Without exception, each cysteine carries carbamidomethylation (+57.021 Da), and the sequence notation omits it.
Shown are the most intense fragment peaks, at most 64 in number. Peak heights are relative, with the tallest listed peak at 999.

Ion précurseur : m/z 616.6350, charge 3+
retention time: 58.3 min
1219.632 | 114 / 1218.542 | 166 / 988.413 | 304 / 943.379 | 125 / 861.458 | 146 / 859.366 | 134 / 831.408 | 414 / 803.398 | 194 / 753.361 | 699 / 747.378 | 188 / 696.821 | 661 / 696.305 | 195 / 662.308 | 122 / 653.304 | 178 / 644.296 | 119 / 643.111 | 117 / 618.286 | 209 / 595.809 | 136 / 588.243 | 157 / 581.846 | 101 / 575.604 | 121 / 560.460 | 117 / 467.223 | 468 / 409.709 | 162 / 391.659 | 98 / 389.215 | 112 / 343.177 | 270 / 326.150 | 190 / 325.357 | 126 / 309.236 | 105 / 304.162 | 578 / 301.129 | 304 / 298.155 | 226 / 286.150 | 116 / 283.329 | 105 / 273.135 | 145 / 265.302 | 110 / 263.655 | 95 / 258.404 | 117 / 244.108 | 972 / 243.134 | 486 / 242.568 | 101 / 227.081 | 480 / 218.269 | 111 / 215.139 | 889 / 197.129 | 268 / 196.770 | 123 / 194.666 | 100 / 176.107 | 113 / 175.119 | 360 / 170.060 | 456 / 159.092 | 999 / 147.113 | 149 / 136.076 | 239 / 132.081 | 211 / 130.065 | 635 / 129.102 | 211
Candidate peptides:
1) WGVISASVDDRTQEER	99%
Molecular formula: C77H122N24O29
Calculated mass: 1846.8810 Da
Mass error: +1.2 ppm
Cleavages seen: 10 of 15
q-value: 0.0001
Organism: Dicentrarchus labrax
Observed mass: 1846.883 Da
Labelled peaks: immonium W 159.092, y1 175.119, b2 244.108, y2-H2O 286.150, y2 304.162, b3 343.177, y6 2+ 409.709, y7 2+ 467.223, y5-H2O 644.296, y11 2+ 653.304, y5 662.308, y12 2+ 696.821, y13 2+ 753.361, y15 2+ 831.408

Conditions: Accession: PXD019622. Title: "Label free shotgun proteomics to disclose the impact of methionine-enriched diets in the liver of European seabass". organism=Dicentrarchus labrax. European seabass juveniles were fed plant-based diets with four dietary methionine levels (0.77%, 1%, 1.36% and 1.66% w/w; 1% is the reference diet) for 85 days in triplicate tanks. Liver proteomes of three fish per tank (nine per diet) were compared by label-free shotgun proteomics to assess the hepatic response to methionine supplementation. Experimental condition: material: liver; time: 85 days of feeding. Peptides were generated by digestion with trypsin. Recorded on Q Exactive.